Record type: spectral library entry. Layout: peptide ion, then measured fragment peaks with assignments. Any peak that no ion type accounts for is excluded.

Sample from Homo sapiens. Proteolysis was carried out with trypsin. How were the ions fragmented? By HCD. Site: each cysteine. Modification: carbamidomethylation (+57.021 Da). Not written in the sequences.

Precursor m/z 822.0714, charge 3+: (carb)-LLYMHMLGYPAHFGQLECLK
[110.072,100] <Imm-H>
[120.081,38] <Imm-F>
[129.102,41] <a(1)+>
[130.087,10] <y(1)-NH3+>
[133.043,10] <Imm-C(cam)>
[136.076,77] <Imm-Y>
[147.113,25] <y(1)+>
[157.097,35] <b(1)+>
[260.197,11] <y(2)+>
[269.107,21] <int(MH)>
[270.182,62] <b(2)+>
[420.228,18] <y(3)+>
[433.245,31] <b(3)+>
[549.272,11] <y(4)+>
[701.345,17] <b(5)+>
[832.388,13] <b(6)+>
[847.438,52] <y(7)+>
[945.473,12] <b(7)+>
[994.505,44] <y(8)+>
[1002.492,17] <b(8)+>
[1131.561,14] <y(9)+>
[1165.553,14] <b(9)+>
[1299.652,18] <y(11)+>
Conf.: high, 99%

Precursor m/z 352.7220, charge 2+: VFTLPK
[120.081,38] <Imm-F>
[129.103,8] <y(1)-H2O+>
[130.087,2] <y(1)-NH3+>
[147.113,7] <y(1)+>
[187.144,3] <int(TL-CO)>
[215.140,2] <int(TL)>
[219.150,41] <a(2)+>
[221.130,1] <int(FT-CO)>
[226.155,14] <y(2)-H2O+>
[231.115,3] <int(FT-H2O)>
[244.166,100] <y(2)+>
[247.145,8] <b(2)+>
[249.125,3] <int(FT)>
[294.182,1] <y(5)-H2O++>
[303.187,1] <y(5)++>
[330.182,1] <b(3)-H2O+>
[343.715,2] <parent-H2O++>
[348.192,1] <b(3)+>
[357.250,9] <y(3)+>
[458.298,29] <y(4)+>
[587.356,14] <y(5)-H2O+>
[605.366,33] <y(5)+>
Conf.: high, 99%

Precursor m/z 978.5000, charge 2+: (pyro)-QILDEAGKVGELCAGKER
[175.119,31] <y(1)+>
[186.124,23] <int(GK)>
[197.129,14] <a(2)+>
[229.118,29] <int(LD)>
[245.077,41] <int(DE)>
[316.112,13] <int(DEA)>
[338.209,15] <b(3)+>
[358.160,19] <int(LDE)>
[453.234,34] <b(4)+>
[489.276,10] <y(4)+>
[560.315,11] <y(5)+>
[582.278,18] <b(5)+>
[623.833,9] <y(11)++>
[652.338,8] <y(12)++>
[687.867,11] <y(13)++>
[720.343,17] <y(6)+>
[752.383,12] <y(14)++>
[833.428,26] <y(7)+>
[937.510,10] <b(9)+>
[962.481,10] <y(8)+>
[1019.493,100] <y(9)+>
[1118.562,65] <y(10)+>
[1246.663,11] <y(11)+>
[1303.675,32] <y(12)+>
[1374.715,16] <y(13)+>
Conf.: high, 99%

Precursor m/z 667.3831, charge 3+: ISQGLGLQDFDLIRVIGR
[120.081,64] <Imm-F>
[173.129,21] <a(2)+>
[175.119,15] <y(1)+>
[201.124,16] <b(2)+>
[216.099,17] <int(SQ)>
[273.120,13] <int(SQG)>
[386.203,10] <b(4)+>
[413.785,18] <y(7)++>
[544.832,28] <y(9)++>
[602.346,10] <y(10)++>
[602.852,10] <y(10)++ iso1>
[657.864,11] <y(11)-NH3++>
[722.920,23] <y(12)++>
[751.430,100] <y(13)++>
[807.969,24] <y(14)++>
[836.483,75] <y(15)++>
[891.996,16] <y(16)-NH3++>
[900.505,17] <y(16)++>
[944.028,30] <y(17)++>
[944.532,47] <y(17)++ iso1>
Conf.: high, 99%